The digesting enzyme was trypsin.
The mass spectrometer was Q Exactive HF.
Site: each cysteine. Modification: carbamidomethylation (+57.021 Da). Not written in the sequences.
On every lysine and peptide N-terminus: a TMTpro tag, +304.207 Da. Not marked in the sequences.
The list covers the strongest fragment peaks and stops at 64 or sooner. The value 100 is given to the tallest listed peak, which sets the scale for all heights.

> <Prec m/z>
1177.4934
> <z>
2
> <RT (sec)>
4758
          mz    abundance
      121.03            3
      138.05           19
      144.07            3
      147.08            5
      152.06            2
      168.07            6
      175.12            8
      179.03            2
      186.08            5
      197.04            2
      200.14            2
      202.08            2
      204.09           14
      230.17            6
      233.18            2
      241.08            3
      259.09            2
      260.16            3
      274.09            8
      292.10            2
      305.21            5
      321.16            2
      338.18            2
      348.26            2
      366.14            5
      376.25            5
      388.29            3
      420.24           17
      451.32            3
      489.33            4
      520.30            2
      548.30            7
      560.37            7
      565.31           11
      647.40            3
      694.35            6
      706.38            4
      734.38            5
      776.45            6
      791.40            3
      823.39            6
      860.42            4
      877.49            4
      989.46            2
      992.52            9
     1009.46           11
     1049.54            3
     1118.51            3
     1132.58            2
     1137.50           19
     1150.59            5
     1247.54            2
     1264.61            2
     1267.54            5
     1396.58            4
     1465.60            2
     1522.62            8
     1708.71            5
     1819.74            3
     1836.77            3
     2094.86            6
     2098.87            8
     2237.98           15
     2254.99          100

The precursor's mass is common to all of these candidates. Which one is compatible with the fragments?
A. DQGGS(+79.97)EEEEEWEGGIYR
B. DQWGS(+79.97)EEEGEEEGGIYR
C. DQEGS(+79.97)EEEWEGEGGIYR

The answer is B, DQWGS(+79.97)EEEGEEEGGIYR. Count of matched b and y ions: 9 for A, 12 for B and 7 for C.

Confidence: 0.99
Peak annotations: {"y(1)": 175.12, "tag ion": 305.21, "y(2)-17": 321.16, "y(2)": 338.18, "b(1)": 420.24, "a(2)": 520.30, "b(2)": 548.30, "y(5)": 565.31, "y(6)": 694.35, "a(3)": 706.38, "b(3)": 734.38, "b(4)": 791.40, "y(7)": 823.39, "b(5)-98": 860.42, "b(6)-98": 989.46, "y(9)": 1009.46, "b(7)-98": 1118.51, "b(8)-98": 1247.54, "y(11)": 1267.54, "y(12)": 1396.58, "y(13)-98": 1465.60, "y(14)-98": 1522.62, "y(15)-98": 1708.71, "y(16)-98": 1836.77}